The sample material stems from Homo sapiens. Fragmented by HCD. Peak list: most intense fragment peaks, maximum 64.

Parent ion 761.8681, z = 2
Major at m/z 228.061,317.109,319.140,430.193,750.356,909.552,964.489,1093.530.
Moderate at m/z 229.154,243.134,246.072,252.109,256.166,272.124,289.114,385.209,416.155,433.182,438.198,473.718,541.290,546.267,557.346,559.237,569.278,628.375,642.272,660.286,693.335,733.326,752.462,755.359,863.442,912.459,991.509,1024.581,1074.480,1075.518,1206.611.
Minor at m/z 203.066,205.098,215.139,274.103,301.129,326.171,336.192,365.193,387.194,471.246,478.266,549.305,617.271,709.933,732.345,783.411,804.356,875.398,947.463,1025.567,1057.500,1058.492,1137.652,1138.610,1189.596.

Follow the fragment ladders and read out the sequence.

The precursor is at m/z 761.8681, its charge is 2+, and its neutral mass is 1521.722 Da.

y series | from C-terminus | start H2O + H+ (19.018):
y2 319.140: +300.122 = maybe H + Y, or N + W; order not shown
y3 433.182: +114.042 = N
y4 546.267: +113.085 = L/I
y5 693.335: +147.068 = F
y6 750.356: +57.021 = G
y7 863.442: +113.086 = L/I
y8 964.489: +101.047 = T
y9 1093.530: +129.041 = E
y10 1206.611: +113.081 = L/I
Last y ion to MH+: 316.12 = maybe C(+57.02) + R; order not shown

Take a proton (1.007) as the start and read the b series from the N-terminus:
b2 246.072: +245.065 = maybe M + N; order not shown
b3 317.109: +71.037 = A
b4 430.193: +113.084 = L/I
b5 559.237: +129.044 = E
b6 660.286: +101.049 = T

From these steps alone: <245.065>ALETLGFLN<300.122>. Read L as L or I.

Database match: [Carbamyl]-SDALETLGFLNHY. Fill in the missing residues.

- [Carbamyl]-SD: calculated 245.065, observed 245.065
- HY: calculated 300.122, observed 300.122
The whole peptide comes to 1521.710 Da, against 1521.722 measured.

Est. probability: 0.99
Peak labels:
319.140 y(2)
433.182 y(3)
546.267 y(4)
693.335 y(5)
750.356 y(6)
863.442 y(7)
964.489 y(8)
1093.530 y(9)
1206.611 y(10)
246.072 b(2)
317.109 b(3)
430.193 b(4)
559.237 b(5)
660.286 b(6)
301.129 y(2)-H2O
416.155 y(3)-NH3
733.326 y(6)-NH3
947.463 y(8)-NH3
1075.518 y(9)-H2O
1189.596 y(10)-NH3
228.061 b(2)-H2O
642.272 b(6)-H2O
755.359 b(7)-H2O
289.114 a(3)
205.098 int(GF)
215.139 int(TL)
243.134 int(LE)
252.109 int(NH)
365.193 int(LNH)